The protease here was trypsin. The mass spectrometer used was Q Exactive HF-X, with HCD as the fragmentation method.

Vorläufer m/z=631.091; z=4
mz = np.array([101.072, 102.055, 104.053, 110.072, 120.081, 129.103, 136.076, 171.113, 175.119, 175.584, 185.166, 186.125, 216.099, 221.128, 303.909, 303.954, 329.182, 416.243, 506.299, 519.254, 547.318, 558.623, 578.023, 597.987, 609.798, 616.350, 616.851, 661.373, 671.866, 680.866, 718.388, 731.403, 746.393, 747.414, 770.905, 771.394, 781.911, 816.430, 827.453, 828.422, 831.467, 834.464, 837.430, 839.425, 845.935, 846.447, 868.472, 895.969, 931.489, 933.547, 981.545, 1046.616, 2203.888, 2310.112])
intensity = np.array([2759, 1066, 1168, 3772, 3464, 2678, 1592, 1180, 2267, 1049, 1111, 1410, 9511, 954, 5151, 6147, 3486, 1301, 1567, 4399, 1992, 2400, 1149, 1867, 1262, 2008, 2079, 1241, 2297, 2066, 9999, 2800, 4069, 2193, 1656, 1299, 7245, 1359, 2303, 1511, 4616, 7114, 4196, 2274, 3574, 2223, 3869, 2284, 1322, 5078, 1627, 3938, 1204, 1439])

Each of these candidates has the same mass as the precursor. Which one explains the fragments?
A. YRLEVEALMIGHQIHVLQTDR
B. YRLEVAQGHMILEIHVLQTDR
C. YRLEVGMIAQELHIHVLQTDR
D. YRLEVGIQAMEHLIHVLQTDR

Candidate D: YRLEVGIQAMEHLIHVLQTDR. For the b and y ions, the match counts are 9 for A, 9 for B, 12 for C and 17 for D.

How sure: 0.99
Interpreted peaks: 101.072 is Q immonium | 102.055 is E immonium | 104.053 is M immonium | 110.072 is H immonium | 136.076 is Y immonium | 171.113 is internal GI | 175.119 is y_1 | 416.243 is b_7^2 | 519.254 is y_4 | 616.350 is y_10^2 | 616.851 is y_10^2 M+1 | 661.373 is b_5 | 671.866 is y_11-H2O^2 | 680.866 is y_11^2 | 718.388 is b_6 | 731.403 is y_6 | 746.393 is y_12^2 | 770.905 is b_13^2 | 781.911 is y_13^2 | 827.453 is b_14^2 | 831.467 is b_7 | 837.430 is y_14-NH3^2 | 845.935 is y_14^2 | 868.472 is y_7 | 895.969 is b_15^2 | 981.545 is y_8